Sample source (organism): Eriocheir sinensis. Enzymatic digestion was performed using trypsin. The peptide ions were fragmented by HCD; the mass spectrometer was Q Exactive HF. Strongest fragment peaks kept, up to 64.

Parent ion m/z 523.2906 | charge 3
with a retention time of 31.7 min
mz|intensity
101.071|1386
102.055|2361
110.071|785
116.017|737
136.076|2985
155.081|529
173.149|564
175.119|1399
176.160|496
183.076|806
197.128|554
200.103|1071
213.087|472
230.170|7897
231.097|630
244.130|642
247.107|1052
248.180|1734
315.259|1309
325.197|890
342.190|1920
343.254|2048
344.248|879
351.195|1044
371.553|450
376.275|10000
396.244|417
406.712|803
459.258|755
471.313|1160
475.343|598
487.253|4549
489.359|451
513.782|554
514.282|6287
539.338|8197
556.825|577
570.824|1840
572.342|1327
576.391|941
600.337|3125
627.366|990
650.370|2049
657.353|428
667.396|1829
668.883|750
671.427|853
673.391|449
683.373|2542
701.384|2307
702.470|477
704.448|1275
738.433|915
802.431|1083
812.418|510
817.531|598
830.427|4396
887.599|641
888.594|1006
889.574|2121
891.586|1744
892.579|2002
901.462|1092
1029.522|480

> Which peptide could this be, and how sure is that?
- [+229.1629]-PC[+57.0215]LTEAQYK[+229.1629] (confidence 0.99)

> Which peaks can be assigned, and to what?
376.275 y1; 539.338 y2; 230.170 cleaved tag; 487.253 b2; 830.427 b5; 600.337 b3; 136.076 immonium Y; 683.373 b4-H2O; 102.055 immonium E; 701.384 b4; 650.370 y3-NH3; 667.396 y3; 101.071 immonium Q; 572.342 a3; 901.462 b6; 802.431 a5; 200.103 int(AQ); 738.433 y4; 459.258 a2; 231.097 int(TE); 812.418 b5-H2O; 1029.522 b7; 213.087 int(TE-H2O); 673.391 a4

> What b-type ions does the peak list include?
b2, b3, b4, b5, b6 and b7.

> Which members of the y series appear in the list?
y1, y2, y3 and y4.

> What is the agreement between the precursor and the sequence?
m/z calculated: 523.2900. Resulting error: +1.2 ppm.

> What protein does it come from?
Arginine kinase (Q9NH48), residues 138 to 146.